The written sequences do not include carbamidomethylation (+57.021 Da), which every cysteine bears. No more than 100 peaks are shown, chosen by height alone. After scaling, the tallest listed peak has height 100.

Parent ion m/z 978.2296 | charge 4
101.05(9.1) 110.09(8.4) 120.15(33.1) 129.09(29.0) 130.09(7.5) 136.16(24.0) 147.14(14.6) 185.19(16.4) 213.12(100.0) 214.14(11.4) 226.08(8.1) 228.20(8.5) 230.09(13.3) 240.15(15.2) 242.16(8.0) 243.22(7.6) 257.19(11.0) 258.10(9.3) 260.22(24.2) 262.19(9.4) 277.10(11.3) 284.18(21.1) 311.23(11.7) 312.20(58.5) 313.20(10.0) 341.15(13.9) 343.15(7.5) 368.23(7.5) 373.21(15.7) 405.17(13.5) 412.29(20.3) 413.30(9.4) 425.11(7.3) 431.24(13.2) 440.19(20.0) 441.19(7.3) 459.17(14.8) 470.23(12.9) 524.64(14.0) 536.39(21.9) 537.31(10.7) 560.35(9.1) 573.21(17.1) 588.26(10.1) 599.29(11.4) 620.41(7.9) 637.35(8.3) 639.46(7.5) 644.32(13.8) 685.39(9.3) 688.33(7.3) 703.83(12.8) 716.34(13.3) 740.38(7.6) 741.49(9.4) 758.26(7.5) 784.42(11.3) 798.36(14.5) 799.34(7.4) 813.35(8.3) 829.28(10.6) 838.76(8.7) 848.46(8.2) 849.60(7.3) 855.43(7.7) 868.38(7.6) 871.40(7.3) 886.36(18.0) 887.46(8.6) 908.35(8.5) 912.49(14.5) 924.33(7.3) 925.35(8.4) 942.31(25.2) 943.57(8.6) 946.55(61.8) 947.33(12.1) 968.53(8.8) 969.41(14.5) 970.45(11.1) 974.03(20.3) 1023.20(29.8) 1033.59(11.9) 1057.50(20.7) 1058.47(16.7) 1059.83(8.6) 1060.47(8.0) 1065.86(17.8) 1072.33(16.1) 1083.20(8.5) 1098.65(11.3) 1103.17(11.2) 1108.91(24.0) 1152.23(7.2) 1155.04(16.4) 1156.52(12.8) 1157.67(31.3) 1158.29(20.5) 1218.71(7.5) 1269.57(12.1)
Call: GAPDVFEQFNAAVQKLEEIQECHLVSGDFDYLLK [confident, 99%]
PTMs: only the fixed ones | Monoisotopic mass: 3908.8931 Da | Error: -1.0 ppm | Explained intensity: 30% | Precursor neutral mass: 3908.889 Da | Order not shown by the fragments: G1-A2, F6-E7, Q8-V13, L16-E17, E18-Q20, E21-H23, S26-D28, F29-D30
Ions assigned:
101.05 a2+
110.09 imm H
120.15 imm F
129.09 b2+
136.16 imm Y
147.14 y1+
226.08 b3+
242.16 y2-H2O+
260.22 y2+
341.15 b4+
373.21 y3+
440.19 b5+
441.19 b5+ iso1
536.39 y4+
688.33 a7+
716.34 b7+
798.36 y6+
799.34 y6+ iso1
848.46 y14++
855.43 y21+++
912.49 y15++ or y23+++
1033.59 y17++
1057.50 y9+
1058.47 y9+ iso1
1155.04 y19++
1156.52 y10+
1157.67 y29+++
1218.71 y20++
1269.57 y11+

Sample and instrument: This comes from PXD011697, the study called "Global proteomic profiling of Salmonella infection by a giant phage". Sample organism: Salmonella phage SPN3US. Conditions of this sample: material: cells; medium: M9CA medium with glucose. The protein sample was treated with trypsin for digestion. Analysis was carried out on Orbitrap Fusion Lumos. Expect fragment mass errors of up to 0.5 m/z.